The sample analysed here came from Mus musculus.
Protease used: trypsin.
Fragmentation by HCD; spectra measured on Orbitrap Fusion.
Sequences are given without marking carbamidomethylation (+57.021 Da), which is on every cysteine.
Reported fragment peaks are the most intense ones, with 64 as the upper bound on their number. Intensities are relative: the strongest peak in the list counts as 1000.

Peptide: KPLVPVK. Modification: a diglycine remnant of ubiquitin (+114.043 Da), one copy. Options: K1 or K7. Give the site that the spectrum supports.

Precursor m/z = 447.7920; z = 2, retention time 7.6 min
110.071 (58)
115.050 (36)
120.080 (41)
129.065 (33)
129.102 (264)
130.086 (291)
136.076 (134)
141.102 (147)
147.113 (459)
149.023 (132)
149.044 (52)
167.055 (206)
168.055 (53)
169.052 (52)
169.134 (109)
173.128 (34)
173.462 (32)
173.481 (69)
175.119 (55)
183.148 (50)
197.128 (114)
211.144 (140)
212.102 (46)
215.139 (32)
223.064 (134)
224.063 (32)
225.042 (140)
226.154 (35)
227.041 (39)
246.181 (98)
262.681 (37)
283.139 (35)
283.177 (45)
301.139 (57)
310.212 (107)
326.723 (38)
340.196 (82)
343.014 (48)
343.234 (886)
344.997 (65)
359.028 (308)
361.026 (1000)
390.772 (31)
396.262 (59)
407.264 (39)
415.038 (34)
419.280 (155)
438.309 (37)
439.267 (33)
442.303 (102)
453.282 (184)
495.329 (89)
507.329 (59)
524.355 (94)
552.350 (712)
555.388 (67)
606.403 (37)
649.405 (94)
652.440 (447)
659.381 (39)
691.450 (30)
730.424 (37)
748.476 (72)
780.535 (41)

Compatible with y1 at 147.113, y3 at 343.234 and b4 at 552.350: K1. Not compatible: K7. It is on K1, making the peptide K(gg)PLVPVK.

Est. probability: 99%
What each peak is: [(147.11, "y1"), (246.18, "y2"), (343.23, "y3"), (442.30, "y4"), (555.39, "y5"), (652.44, "y6"), (326.72, "y6++"), (340.20, "b2"), (453.28, "b3"), (552.35, "b4"), (649.41, "b5"), (748.48, "b6"), (129.10, "y1-H2O"), (130.09, "y1-NH3"), (524.36, "a4"), (169.13, "internal VP-CO"), (183.15, "internal PL-CO"), (197.13, "internal VP"), (211.14, "internal PL"), (310.21, "internal PLV"), (407.26, "internal PLVP")]